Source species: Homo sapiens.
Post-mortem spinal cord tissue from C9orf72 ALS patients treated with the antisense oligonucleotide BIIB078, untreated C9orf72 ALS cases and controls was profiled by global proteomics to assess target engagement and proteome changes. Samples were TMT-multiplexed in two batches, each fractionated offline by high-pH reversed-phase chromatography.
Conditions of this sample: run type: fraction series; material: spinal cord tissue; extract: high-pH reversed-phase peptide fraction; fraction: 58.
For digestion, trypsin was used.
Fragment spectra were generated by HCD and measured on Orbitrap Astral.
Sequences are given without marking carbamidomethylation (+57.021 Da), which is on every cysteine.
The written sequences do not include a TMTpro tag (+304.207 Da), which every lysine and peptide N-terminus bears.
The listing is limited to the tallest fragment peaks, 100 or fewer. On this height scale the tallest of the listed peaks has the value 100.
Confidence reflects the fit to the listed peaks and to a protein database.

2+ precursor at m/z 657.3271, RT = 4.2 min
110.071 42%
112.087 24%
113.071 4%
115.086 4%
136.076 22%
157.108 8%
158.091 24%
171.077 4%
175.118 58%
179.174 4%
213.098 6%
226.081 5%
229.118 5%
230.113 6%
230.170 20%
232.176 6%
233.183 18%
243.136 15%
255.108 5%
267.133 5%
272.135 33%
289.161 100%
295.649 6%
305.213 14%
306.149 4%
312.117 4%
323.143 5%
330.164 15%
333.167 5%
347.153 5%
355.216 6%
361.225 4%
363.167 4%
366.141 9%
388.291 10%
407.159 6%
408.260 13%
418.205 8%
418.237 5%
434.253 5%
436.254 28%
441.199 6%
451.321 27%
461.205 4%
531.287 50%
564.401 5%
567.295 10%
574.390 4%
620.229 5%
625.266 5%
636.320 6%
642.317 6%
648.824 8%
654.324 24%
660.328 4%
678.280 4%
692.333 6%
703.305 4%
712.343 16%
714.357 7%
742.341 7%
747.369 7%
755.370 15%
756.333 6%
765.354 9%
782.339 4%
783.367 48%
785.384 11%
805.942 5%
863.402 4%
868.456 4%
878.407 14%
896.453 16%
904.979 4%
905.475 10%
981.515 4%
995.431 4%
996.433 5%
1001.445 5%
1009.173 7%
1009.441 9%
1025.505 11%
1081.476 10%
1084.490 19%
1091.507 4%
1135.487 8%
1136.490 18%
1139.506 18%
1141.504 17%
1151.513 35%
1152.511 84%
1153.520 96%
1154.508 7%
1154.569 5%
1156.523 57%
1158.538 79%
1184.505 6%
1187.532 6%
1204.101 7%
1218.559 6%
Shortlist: {"MMSELENR": 0.99}
Modified residues: only the fixed ones; Elemental formula: C47[13C]7H93N13[15N]2O18S2; Theoretical neutral mass: 1312.6440 Da; Mass error: -3.3 ppm; Bond coverage: 7 of 7; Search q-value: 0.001; Taxon: Homo sapiens; Neutral mass: 1312.640 Da; Termini: one end was not made by the enzyme
Fragment matches: 175.118 [y1] | 289.161 [y2] | 418.205 [y3] | 531.287 [y4] | 660.328 [y5] | 747.369 [y6] | 878.407 [y7] | 436.254 [b1] | 567.295 [b2] | 654.324 [b3] | 783.367 [b4] | 896.453 [b5] | 1025.505 [b6] | 157.108 [y1-H2O] | 158.091 [y1-NH3] | 272.135 [y2-NH3] | 642.317 [y5-H2O] | 636.320 [b3-H2O] | 765.354 [b4-H2O] | 408.260 [a1] | 755.370 [a4] | 868.456 [a5] | 648.824 [precursor-NH3²⁺] | 330.164 [internal SEL] | 461.205 [internal MSEL] | 112.087 [imm R-NH3] | 305.213 [tag ion]